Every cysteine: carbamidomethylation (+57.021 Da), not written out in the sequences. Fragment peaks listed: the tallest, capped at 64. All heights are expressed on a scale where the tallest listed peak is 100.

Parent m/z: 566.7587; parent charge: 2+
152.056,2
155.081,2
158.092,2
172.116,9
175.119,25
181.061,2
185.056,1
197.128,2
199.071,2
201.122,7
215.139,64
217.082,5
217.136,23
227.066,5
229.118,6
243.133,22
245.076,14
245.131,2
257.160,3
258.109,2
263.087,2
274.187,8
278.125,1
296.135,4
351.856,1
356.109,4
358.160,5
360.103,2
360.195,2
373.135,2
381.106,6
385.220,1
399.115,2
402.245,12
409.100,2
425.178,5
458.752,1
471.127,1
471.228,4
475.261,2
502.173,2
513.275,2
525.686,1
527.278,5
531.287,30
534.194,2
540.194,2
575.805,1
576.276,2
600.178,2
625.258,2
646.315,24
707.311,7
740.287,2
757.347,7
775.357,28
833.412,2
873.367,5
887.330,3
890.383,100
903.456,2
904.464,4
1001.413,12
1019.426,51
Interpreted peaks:
| m/z | ion |
|---|---|
| 175.12 | y(1) +R |
| 274.19 | y(2) +V |
| 402.25 | y(3) +Q |
| 531.29 | y(4) +E |
| 646.32 | y(5) +D |
| 775.36 | y(6) +E |
| 890.38 | y(7) +D |
| 1019.43 | y(8) +E |
| 243.13 | b(2) +IE |
| 358.16 | b(3) +D |
| 158.09 | y(1)-NH3 |
| 257.16 | y(2)-NH3 |
| 385.22 | y(3)-NH3 |
| 513.28 | y(4)-H2O |
| 757.35 | y(6)-H2O |
| 1001.41 | y(8)-H2O |
| 215.14 | a(2) |
| 217.08 | internal-ED-CO |
| 227.07 | internal-ED-H2O |
| 245.08 | internal-ED |
| 258.11 | internal-EQ |
| 360.10 | internal-DED |
| 373.14 | internal-DEQ |
| 502.17 | internal-EDEQ |
Best match: IEDEDEQVR
Est. probability: 99%
Modified residues: none
Error: -1.4 ppm
Intensity explained: 75%
Cleavages seen: 8 of 8
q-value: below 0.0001
Species: Ruegeria pomeroyi
Residues the ladder does not order: none

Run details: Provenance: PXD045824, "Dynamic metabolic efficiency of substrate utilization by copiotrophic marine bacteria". The study covers Alteromonas macleodii and Ruegeria pomeroyi DSS-3. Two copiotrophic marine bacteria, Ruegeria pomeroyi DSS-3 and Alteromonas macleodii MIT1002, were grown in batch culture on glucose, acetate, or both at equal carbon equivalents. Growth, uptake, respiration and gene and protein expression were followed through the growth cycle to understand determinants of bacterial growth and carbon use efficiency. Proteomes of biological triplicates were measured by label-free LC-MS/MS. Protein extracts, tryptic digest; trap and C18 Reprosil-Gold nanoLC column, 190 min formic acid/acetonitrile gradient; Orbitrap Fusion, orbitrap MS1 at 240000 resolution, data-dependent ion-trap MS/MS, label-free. Sample conditions: strain: DSS-3; material: cells; medium: acetate. The digest was prepared with trypsin. The instrument in this experiment was Orbitrap Fusion.